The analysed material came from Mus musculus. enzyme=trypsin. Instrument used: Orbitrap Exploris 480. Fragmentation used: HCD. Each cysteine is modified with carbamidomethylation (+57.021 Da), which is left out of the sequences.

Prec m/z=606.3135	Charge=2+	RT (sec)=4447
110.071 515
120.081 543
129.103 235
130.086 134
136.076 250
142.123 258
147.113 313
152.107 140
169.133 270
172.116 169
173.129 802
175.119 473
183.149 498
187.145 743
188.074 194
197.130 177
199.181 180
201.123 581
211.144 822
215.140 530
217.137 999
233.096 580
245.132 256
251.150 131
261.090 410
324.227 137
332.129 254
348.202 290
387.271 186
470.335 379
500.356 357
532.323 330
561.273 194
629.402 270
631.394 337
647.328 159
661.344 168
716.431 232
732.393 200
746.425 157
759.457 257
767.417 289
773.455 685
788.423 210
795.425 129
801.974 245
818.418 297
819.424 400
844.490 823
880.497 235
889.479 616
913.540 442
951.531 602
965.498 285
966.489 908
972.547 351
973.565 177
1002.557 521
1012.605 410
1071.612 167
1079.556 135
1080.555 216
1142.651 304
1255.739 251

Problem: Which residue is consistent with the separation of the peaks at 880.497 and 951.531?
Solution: The separation is 71.034, consistent with alanine (A) at residue mass 71.037.

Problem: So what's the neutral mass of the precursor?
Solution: In daltons, 1210.612, from (m/z − 1.00728) × 2.

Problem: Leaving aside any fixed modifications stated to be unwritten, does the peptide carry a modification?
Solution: Nope.

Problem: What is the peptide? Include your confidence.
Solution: MEALSCFLIK (prob. 99%)

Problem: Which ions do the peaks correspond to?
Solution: 120.081 [immonium F], 129.103 [y(1)-H2O], 130.086 [y(1)-NH3], 147.113 [y(1)], 233.096 [a(2)], 261.090 [b(2)], 332.129 [b(3)], 767.417 [y(6)], 880.497 [y(7)], 951.531 [y(8)], 1080.555 [y(9)]

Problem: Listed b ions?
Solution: b2 and b3.

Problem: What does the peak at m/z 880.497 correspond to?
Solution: m/z 880.497 is due to y(7), that is, the last 7 residues (LSCFLIK), charge 1+.